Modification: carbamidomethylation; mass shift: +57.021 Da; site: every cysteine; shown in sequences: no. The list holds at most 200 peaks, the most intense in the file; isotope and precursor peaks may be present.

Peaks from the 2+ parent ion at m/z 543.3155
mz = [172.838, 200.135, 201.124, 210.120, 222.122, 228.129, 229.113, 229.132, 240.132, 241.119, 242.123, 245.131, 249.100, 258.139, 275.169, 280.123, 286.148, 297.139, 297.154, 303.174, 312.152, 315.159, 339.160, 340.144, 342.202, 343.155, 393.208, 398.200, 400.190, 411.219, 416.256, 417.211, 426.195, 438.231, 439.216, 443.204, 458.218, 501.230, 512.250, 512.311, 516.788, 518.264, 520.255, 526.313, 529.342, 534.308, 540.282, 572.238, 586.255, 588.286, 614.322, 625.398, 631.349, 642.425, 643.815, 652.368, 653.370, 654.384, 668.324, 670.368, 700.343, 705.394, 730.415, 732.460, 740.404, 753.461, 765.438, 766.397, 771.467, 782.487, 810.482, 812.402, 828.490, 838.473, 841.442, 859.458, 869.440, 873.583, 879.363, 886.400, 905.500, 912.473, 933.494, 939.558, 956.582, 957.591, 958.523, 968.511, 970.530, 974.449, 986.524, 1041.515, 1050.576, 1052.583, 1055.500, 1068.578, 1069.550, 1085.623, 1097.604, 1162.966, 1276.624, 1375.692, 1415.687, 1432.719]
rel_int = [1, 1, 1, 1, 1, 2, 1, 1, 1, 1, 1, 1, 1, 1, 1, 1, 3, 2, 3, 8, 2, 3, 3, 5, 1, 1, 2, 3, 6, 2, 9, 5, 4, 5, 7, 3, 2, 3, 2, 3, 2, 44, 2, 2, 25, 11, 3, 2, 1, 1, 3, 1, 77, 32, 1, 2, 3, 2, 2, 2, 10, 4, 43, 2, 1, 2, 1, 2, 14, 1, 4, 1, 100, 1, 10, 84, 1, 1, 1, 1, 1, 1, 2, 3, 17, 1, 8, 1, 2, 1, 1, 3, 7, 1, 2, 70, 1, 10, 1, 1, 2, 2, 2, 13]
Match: EKGELLIQR (confidence 99%)
Calculated mass: 1084.6241 Da
Matched intensity: 34%
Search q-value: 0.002
Measured neutral mass: 1084.616 Da
Annotation: 828.490 y7, 642.425 y5, 529.342 y4, 956.582 y8, 771.467 y6, 534.308 p-18^2, 1085.623 p, 416.256 y3, 303.174 y2, 810.482 y7-18, 426.195 b4-18, 939.558 y8-17, 286.148 y2-17, 512.311 y4-17, 297.154 b3-18, 670.368 b6, 753.461 y6-18, 652.368 b6-18, 625.398 y5-17, 957.591 y8 M+1, 765.438 b7-18, 240.132 b2-18, 241.119 b2-17

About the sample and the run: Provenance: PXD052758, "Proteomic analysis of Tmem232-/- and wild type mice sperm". Taxonomy: Mus musculus. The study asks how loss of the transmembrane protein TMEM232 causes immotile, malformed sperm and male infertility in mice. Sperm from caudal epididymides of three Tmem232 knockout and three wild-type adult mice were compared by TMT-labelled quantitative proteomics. Conditions of this sample: material: sperm from caudal epididymis; time: 8 weeks old; multiplexed genotypes: Tmem232 knockout and wild type. The digestion used trypsin. For these measurements the instrument was timsTOF Pro. Peaks come from MaxQuant's processed lists, in which most multiply charged fragments are given as 1+.